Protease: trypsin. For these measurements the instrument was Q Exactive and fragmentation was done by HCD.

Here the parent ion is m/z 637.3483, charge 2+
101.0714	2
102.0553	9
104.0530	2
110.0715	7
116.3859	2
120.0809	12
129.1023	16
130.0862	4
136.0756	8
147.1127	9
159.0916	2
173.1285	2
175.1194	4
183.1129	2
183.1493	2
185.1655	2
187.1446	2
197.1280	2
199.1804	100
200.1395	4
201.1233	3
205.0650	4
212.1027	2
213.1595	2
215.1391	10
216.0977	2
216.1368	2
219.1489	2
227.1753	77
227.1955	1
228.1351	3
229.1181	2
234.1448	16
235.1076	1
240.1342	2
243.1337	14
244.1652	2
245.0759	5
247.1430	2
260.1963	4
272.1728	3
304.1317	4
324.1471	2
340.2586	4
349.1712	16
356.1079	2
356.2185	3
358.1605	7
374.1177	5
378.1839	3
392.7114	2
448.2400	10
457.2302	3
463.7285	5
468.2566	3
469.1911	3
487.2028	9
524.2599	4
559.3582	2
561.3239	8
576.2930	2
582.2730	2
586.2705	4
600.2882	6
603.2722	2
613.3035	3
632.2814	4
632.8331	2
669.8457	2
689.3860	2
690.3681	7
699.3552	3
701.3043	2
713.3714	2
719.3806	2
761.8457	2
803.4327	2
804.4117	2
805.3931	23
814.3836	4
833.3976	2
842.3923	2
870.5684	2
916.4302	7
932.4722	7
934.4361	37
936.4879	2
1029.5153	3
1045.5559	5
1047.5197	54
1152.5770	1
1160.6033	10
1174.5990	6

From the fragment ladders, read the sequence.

Neutral precursor mass: 1272.682 Da, from m/z 637.3483 at charge 2+.

y series, reading in from the C-terminus, initial value water plus a proton (19.018):
y1 147.1127: +128.0949 = K
y2 234.1448: +87.0321 = S
y3 349.1712: +115.0264 = D
y4 448.2400: +99.0688 = V
y5 561.3239: +113.0839 = L/I
y6 690.3681: +129.0442 = E
y7 805.3931: +115.0250 = D
y8 934.4361: +129.0430 = E
y9 1047.5197: +113.0836 = L/I
y10 1160.6033: +113.0836 = L/I
Spacing between the final y ion and MH+: 113.09 = L/I

From the N-terminus, the b series, with one proton (1.007) as its origin:
b2 227.1753: +226.1680 = tentatively L/I + L/I
b3 340.2586: +113.0833 = L/I
b? 713.3714: +373.1128 = a gap that this step does not resolve

Match = ILIEDELVDSK, mass (calc.) = 1272.681 Da. The steps do not tell L from I, so the letters chosen there are not shown by the ladders.

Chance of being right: 99%
Ions assigned:
199.1804: a2
227.1753: b2
1047.5197: y9
934.4361: y8
805.3931: y7
349.1712: y3
129.1023: y1-H2O
234.1448: y2
243.1337: internal-IE
448.2400: y4
1160.6033: y10
215.1391: internal-IE-CO
102.0553: Imm-E
147.1127: y1
487.2028: internal-IEDE
561.3239: y5
690.3681: y6
358.1605: internal-IED
916.4302: y8-H2O
374.1177: internal-EDE
245.0759: internal-ED
130.0862: y1-NH3
340.2586: b3
524.2599: y9 2+
457.2302: internal-DELV
356.2185: internal-LIE
1029.5153: y9-H2O
213.1595: internal-LV
185.1655: internal-LV-CO
356.1079: internal-EDE-H2O
216.1368: y2-H2O
713.3714: b6